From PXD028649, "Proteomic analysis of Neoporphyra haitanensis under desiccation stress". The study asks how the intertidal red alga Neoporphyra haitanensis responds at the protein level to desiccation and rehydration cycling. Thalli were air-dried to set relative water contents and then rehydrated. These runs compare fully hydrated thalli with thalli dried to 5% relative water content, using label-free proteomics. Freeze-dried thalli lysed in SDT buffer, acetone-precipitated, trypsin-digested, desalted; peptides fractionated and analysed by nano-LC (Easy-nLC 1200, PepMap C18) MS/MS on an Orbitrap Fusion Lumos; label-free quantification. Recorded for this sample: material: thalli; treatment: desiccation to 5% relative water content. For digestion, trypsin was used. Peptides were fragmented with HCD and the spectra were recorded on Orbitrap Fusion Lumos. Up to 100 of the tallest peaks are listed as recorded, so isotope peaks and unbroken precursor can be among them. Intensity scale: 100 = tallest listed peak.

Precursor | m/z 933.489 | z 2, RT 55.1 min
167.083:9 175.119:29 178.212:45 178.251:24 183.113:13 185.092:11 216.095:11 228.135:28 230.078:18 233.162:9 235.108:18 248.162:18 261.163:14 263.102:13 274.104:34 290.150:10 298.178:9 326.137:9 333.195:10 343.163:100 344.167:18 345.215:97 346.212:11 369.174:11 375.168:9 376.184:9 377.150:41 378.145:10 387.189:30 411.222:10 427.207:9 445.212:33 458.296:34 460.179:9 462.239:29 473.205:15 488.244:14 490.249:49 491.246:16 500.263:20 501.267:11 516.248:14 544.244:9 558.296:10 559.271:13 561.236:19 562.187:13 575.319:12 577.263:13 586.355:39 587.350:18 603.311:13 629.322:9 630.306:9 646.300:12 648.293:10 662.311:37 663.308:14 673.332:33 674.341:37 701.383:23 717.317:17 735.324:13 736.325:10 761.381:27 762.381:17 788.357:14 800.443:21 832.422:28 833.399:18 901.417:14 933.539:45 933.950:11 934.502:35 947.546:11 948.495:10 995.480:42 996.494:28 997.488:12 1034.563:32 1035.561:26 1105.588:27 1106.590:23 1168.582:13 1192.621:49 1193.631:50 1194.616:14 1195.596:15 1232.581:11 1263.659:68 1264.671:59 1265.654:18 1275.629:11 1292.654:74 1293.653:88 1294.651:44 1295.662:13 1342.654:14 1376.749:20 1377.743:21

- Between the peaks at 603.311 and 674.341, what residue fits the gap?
  Measured gap 71.030 versus residue mass 71.037: a match to alanine (A).

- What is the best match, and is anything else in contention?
  LNDFLASASFVDGALPTK
Match confidence: 99%

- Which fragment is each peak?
  343.163: b3, 345.215: y3, 1263.659: y13, 1264.671: y13 isotope, 1193.631: y12 isotope, 1192.621: y12, 586.355: y6, 674.341: b6, 458.296: y4, 1034.563: y10, 832.422: b8, 228.135: b2, 761.381: b7, 1105.588: y11, 1035.561: y10 isotope, 1106.590: y11 isotope, 701.383: y7, 800.443: y8, 1377.743: y14 isotope, 1376.749: y14, 344.167: b3 isotope, 248.162: y2, 762.381: b7 isotope, 473.205: b4-NH3, 603.311: b5, 575.319: a5, 376.184: DFL internal, 326.137: b3-NH3

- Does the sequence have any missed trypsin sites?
  None were missed.